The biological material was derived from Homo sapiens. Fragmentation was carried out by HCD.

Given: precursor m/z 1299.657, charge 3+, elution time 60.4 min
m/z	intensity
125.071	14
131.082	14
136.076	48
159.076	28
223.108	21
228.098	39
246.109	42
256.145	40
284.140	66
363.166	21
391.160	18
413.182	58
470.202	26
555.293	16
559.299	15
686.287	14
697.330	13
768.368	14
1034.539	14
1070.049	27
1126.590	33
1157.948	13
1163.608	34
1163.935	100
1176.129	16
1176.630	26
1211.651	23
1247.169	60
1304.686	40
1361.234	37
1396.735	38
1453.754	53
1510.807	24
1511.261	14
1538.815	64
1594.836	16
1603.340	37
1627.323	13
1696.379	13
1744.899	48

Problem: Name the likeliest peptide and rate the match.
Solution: SASYPWEGLNALDAAVLAYNNLSVFRQQMKPTWR
Est. probability: 99%

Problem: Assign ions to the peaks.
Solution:
559.299 y4
1034.539 y16++
1070.049 y17++
1126.590 y18++
1176.129 y19++
1211.651 y20++
1247.169 y21++
1304.686 y22++
1361.234 y23++
1396.735 y24++
1453.754 y25++
1538.815 y27++
1603.340 y28++
1696.379 y29++
1744.899 y30++
159.076 b2
246.109 b3
1594.836 y28-NH3++
228.098 b3-H2O
391.160 b4-H2O
131.082 a2
256.145 int. PW-CO
284.140 int. PW
413.182 int. PWE
470.202 int. PWEG
697.330 int. PWEGLN
136.076 imm. Y
1176.630 y19++ M+1

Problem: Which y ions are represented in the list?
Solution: y4, y16, y17, y18, y19, y20, y21, y22, y23, y24, y25, y27, y28, y29 and y30.

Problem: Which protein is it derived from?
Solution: Xaa-Arg dipeptidase (PM20D2, Q8IYS1), residues 217 to 250.

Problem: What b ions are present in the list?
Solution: b2 and b3.